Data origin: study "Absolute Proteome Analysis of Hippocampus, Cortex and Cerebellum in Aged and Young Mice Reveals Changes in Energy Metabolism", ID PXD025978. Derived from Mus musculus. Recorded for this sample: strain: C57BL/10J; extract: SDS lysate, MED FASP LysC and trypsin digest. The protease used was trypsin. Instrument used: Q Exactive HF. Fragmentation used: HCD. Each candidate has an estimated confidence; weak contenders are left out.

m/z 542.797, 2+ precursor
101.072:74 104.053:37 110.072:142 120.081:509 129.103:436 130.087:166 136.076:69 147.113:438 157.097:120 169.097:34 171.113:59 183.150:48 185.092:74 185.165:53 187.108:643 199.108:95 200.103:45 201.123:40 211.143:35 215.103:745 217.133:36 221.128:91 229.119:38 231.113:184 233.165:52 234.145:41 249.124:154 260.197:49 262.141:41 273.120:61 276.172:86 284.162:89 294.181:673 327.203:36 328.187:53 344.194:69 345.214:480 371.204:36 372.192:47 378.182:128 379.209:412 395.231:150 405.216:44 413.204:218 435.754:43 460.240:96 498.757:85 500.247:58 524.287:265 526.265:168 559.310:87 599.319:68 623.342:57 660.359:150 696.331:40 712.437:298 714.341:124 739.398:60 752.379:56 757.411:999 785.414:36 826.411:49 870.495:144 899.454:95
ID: DVLPTVDPTK
P(correct): 99%
Modifications: none | Observed mass: 1083.579 Da | Order not fixed by the main ion series: D1-V2, P8-T9
Peak assignments:
ion	m/z
y1	147.11
y3	345.21
y4	460.24
y5	559.31
y6	660.36
y7	757.41
y7++	379.21
y8	870.50
y8++	435.75
b2	215.10
b3	328.19
y1-H2O	129.10
y1-NH3	130.09
y3-H2O	327.20
y7-H2O	739.40
a2	187.11
internal PT-CO	171.11
internal LP-CO	183.15
internal PT	199.11
internal TV	201.12
internal LP	211.14
internal PTVD	413.20